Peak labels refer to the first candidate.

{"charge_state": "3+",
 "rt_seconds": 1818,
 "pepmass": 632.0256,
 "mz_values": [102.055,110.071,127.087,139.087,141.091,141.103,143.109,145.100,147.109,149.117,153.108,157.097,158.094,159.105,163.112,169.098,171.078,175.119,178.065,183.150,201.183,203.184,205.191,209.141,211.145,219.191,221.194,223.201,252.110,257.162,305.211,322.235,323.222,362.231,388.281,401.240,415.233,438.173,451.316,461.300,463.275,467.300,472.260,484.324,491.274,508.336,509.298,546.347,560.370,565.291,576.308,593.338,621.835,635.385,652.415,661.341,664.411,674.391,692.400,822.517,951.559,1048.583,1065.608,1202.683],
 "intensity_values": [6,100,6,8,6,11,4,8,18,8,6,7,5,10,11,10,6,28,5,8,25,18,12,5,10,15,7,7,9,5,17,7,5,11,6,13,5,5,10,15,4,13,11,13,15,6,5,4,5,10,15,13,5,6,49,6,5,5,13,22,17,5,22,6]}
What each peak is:
y1	175.119
y4	484.324
y6	652.415
y8	822.517
y9	951.559
y10	1065.608
y11	1202.683
b2	593.338
b3	692.400
b4^2+	415.233
b5^2+	472.260
b7^2+	565.291
b8^2+	621.835
y1-NH3	158.094
y2-NH3	257.162
y4-NH3	467.300
y6-NH3	635.385
y10-NH3	1048.583
b2-NH3	576.308
b3-H2O	674.391
b9-H2O^2+	661.341
a3	664.411
int(PA-CO)	141.103
int(PA)	169.098
int(LP-CO)	183.150
int(LP)	211.145
int(HN)	252.110
int(HNEG)	438.173
immonium E	102.055
immonium H	110.071
cleaved tag	305.211
Match: C[+57.0215]K[+304.2054]VHNEGLPAPIVR
Confidence: very high, 99%
Other contenders: none close
Modifications: carbamidomethylation on C1 and an iTRAQ 8-plex tag on K2; Formula: C76[13C]7H140N25[15N]O22S; Calculated mass: 1893.0561 Da; Error: -0.6 ppm; Residues the ladder does not order: C1-K2, P9-A10, P11-V13

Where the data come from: The origin of the sample is Capra hircus. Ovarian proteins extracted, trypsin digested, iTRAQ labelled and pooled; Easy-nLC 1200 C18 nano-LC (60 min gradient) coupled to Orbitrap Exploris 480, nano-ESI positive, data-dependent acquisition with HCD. The protease used was trypsin.